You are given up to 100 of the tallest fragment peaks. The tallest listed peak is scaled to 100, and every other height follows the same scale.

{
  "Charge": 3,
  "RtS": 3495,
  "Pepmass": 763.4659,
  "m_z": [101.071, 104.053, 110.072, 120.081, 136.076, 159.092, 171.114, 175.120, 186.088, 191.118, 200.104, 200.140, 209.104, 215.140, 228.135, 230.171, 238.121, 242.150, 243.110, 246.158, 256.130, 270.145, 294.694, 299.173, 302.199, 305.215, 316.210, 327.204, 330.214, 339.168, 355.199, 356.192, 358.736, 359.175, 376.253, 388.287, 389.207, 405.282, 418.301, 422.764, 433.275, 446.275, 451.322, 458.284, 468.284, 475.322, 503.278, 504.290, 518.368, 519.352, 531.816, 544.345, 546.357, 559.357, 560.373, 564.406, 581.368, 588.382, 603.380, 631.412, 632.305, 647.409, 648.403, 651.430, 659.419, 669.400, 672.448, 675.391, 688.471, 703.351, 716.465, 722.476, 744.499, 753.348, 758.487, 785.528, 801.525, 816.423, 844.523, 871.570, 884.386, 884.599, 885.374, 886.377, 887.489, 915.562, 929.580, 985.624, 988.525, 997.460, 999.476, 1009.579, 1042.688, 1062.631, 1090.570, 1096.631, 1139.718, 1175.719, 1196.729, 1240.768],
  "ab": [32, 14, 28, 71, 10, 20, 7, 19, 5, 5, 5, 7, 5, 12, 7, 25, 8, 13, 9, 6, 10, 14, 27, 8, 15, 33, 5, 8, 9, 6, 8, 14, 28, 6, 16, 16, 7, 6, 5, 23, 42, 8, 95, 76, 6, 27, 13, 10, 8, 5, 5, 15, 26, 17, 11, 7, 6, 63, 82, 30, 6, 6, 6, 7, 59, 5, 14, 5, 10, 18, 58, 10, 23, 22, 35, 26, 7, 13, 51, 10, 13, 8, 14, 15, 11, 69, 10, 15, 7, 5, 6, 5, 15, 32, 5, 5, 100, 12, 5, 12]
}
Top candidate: (tmtpro)-QLGLQAFLQNLVAHK(tmtpro)
Confidence in the match: 99%
Mods: a TMTpro tag on the N-terminus and a TMTpro tag on K15
Chemical formula: C93[13C]14H176N24[15N]4O26
Precursor error: +4.2 ppm
Matched intensity: 51%
Cleavages seen: 14 of 14
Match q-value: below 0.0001
Protein match: Sorting nexin-16 (Snx16, Q8C080)
Position in protein: 185-199
Protein's organism: Mus musculus
Residues the ladder does not order: none
Fragment annotation: 451.322 (y1); 588.382 (y2); 294.694 (y2++); 659.419 (y3); 330.214 (y3++); 758.487 (y4); 871.570 (y5); 985.624 (y6); 433.275 (b1); 546.357 (b2); 603.380 (b3); 716.465 (b4); 844.523 (b5); 915.562 (b6); 1062.631 (b7); 1175.719 (b8); 405.282 (a1); 518.368 (a2); 688.471 (a4); 171.114 (int LG); 200.104 (int QA); 200.140 (int NL-CO); 209.104 (int AH); 228.135 (int NL); 242.150 (int LQ); 243.110 (int QN); 299.173 (int GLQ); 327.204 (int NLV); 356.192 (int LQN); 101.071 (immonium Q); 110.072 (immonium H); 120.081 (immonium F); 305.215 (tag ion)

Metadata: The sample was sourced from Mus musculus. Sample conditions: material: medial prefrontal cortex. Protease: trypsin. Recorded on Orbitrap Fusion Lumos.